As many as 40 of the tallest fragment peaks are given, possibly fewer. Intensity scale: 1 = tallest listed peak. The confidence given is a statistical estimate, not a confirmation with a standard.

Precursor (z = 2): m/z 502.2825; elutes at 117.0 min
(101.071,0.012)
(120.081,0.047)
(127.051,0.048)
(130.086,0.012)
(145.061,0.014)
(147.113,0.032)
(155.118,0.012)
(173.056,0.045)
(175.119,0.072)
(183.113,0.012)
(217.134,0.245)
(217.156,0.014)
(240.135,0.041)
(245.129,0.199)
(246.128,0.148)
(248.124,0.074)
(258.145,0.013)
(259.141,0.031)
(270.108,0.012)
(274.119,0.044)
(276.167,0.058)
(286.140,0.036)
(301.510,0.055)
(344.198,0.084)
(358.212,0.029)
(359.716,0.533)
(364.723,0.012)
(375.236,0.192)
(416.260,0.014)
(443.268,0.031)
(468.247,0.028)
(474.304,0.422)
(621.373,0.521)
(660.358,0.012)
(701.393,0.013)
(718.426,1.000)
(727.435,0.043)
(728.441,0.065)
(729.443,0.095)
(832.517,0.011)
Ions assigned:
- 175.119: y1 +R
- 276.167: y2 +T
- 375.236: y3 +V
- 474.304: y4 +V
- 621.373: y5 +F
- 718.426: y6 +P
- 359.716: y6²⁺
- 416.260: y7²⁺ +L
- 173.056: b2 +GD
- 286.140: b3 +L
- 259.141: y2-NH3
- 358.212: y3-NH3
- 701.393: y6-NH3
- 145.061: a2
- 258.145: a3
- 217.134: internal PF-CO
- 245.129: internal PF
- 344.198: internal PFV
- 443.268: internal PFVV
- 120.081: imm(F)
Matches: {"GDLPFVVTR": "high"}
Cleavages seen: 7 of 8; Neutral mass: 1002.550 Da; Stretches of unproven order: G1-D2

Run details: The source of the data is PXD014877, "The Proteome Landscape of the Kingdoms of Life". The sample: organism: Gallus gallus; fraction: high-pH fraction 7. The peptides result from digestion with trypsin. Fragmentation by HCD; spectra measured on Q Exactive.